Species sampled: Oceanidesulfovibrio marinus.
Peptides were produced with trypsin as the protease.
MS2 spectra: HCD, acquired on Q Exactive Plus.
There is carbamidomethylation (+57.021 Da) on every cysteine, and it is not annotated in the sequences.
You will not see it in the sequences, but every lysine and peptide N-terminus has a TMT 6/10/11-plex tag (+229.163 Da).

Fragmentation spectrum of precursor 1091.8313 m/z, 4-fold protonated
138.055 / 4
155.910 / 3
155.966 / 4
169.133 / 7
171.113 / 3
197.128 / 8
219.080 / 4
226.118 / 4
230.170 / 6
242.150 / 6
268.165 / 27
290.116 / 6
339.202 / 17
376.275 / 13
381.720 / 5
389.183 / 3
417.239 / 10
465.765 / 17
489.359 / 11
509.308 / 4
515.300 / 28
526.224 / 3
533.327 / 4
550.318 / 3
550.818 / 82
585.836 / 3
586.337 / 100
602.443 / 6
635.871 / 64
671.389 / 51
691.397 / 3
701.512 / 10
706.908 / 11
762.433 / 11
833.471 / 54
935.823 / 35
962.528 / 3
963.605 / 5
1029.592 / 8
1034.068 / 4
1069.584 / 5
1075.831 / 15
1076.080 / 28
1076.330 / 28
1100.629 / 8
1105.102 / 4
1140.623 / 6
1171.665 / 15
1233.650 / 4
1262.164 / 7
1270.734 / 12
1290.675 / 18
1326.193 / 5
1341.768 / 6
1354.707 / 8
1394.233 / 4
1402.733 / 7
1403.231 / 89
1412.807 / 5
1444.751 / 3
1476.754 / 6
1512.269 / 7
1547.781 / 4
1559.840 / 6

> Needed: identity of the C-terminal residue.
The residue is lysine (K).

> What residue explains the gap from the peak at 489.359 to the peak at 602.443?
Between the peaks lies a gap of 113.084, matching leucine or isoleucine (L/I), for which the residue mass is 113.084.

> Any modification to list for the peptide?
Yes. Modification entry: oxidation on M15.

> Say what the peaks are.
ion	m/z
int. PV-CO	169.133
int. VA	171.113
int. PV	197.128
int. AM(ox)	219.080
int. PGA	226.118
cleaved tag	230.170
int. VAA	242.150
int. APV	268.165
int. AAM(ox)	290.116
int. AAPV	339.202
y(1)+	376.275
int. VAAM(ox)	389.183
y(2)+	489.359
int. PVAAVA	509.308
b(3)+	533.327
y(3)+	602.443
b(5)+	691.397
y(4)+	701.512
b(6)+	762.433
b(7)+	833.471
y(23)+++	935.823
y(6)+	963.605
b(9)+	1029.592
y(13)++	1034.068
y(14)++	1069.584
p-CH4SO++++	1075.831
p-CH4SO++++ 13C	1076.080
p-CH4SO++++ 13C2	1076.330
b(10)+	1100.629
y(15)++	1105.102
y(16)++	1140.623
b(11)+	1171.665
y(18)++	1233.650
y(19)++	1262.164
b(12)+	1270.734
y(20)++	1290.675
y(21)++	1326.193
b(13)+	1341.768
y(22)++	1354.707
y(23)-H2O++	1394.233
y(23)++	1403.231
b(14)+	1412.807
y(24)-CH4SO++	1444.751
y(24)++	1476.754
y(25)++	1512.269
y(26)++	1547.781
b(15)+	1559.840

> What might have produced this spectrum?
FGVSAAAPVAAVAAM(ox)PGAGGGEAAAEEEEKTEFDVILK
Probability correct: 0.99
Also possible: n/a

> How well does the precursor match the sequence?
With a calculated m/z of 1091.8289, the error comes to +2.2 ppm.

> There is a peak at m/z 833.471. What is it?
m/z 833.471 corresponds to b(7)+, i.e. the first 7 residues (FGVSAAA), charge 1+.

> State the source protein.
Large ribosomal subunit protein bL12 (rplL, A0A6P1ZGX8), residues 32 to 69.

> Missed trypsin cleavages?
1, located after K30.